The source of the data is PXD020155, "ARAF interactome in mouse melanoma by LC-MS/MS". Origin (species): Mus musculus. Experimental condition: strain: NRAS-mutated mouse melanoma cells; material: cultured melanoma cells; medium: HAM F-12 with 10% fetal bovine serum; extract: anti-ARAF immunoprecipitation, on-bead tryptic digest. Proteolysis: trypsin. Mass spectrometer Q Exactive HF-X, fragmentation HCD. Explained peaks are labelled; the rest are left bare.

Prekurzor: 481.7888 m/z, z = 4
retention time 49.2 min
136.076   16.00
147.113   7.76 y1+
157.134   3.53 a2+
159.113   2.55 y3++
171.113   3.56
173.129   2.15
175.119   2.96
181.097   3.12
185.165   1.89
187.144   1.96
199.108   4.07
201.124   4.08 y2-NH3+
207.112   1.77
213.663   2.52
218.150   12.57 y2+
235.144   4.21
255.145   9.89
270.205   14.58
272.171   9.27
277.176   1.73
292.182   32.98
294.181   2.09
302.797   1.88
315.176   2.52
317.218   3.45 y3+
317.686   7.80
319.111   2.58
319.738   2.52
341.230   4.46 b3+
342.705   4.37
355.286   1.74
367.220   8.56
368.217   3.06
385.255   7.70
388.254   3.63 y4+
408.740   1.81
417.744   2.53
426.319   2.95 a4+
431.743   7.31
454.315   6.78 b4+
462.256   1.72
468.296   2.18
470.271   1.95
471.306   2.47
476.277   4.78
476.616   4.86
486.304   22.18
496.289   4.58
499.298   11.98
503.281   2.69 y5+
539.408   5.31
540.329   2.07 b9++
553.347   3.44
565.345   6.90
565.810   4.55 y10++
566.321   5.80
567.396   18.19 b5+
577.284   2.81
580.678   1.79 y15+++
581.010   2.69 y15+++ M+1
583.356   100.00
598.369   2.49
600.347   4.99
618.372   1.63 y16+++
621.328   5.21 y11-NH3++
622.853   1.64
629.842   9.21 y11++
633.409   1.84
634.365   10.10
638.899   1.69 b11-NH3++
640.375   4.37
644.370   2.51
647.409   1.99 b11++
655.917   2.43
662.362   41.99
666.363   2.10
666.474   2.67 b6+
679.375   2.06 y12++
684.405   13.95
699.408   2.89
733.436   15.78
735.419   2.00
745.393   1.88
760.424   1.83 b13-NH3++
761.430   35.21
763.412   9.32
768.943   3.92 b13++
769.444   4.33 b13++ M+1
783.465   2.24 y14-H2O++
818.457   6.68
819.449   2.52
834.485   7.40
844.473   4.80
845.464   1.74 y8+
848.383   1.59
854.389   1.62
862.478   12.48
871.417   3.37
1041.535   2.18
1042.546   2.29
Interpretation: AIRILVQERLTQDAVAK (99%)
Formula: C84H150N26O25
Share of listed intensity explained: 18%
Bonds covered: 14 of 16
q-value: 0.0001
Organism: Mus musculus
Precursor neutral mass: 1923.126 Da
Order taken from the database: E8-R9, L10-T11
Probable co-eluting peptide: GTRLAYVTPTIPR, 3+, precursor 482.28. Ions: 175.119 -> y1+; 272.171 -> y2+; 315.176 -> b3+; 385.255 -> y3+; 486.304 -> y4+; 499.298 -> b5+; 583.356 -> y5+; 662.362 -> b6+; 684.405 -> y6+; 761.430 -> b7+; 862.478 -> b8+